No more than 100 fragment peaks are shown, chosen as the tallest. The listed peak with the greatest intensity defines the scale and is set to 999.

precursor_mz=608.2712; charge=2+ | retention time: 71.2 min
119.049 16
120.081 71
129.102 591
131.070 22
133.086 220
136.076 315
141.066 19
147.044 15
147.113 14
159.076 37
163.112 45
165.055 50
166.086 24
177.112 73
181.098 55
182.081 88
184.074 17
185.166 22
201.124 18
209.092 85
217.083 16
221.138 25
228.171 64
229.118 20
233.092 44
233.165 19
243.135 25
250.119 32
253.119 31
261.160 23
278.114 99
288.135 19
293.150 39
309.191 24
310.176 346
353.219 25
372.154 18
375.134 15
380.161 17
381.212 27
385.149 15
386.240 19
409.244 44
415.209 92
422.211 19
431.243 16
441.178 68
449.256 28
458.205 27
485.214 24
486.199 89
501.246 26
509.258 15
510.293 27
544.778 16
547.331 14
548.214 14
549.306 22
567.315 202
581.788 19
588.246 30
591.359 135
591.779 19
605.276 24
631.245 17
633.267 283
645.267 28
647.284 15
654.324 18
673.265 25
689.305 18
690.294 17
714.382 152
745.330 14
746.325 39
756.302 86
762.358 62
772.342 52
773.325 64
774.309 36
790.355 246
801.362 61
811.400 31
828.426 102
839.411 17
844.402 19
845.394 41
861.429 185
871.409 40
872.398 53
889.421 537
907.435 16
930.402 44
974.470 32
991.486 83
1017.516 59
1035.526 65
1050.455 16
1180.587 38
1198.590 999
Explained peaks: 166.086 (y1), 253.119 (y2), 381.212 (y3), 654.324 (y5), 801.362 (y6), 930.402 (y7), 1050.455 (b9), 631.245 (b6-H2O), 159.076 (a2), 120.081 (F immonium)
Best candidate: GEVEM(+15.99)SWKSF
Match probability: 90%
Also possible: nothing close
Mods: oxidation on M5; Elemental formula: C54H78N12O18S; Precursor mass error: +0.1 ppm; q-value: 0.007; Protein's organism: Homo sapiens; Neutral mass: 1214.528 Da; Residues whose order the peaks leave open: G1-V3, S6-W7

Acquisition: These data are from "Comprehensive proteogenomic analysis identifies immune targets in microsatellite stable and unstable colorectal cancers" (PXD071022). Species: Homo sapiens. Experimental condition: material: primary tumor tissue (sigmoid colon); clinical group: colon adenocarcinoma; extract: HLA class I peptides (W6/32 immunoprecipitation). The peptides were not produced by a protease digestion step. Instrument: Orbitrap Ascend.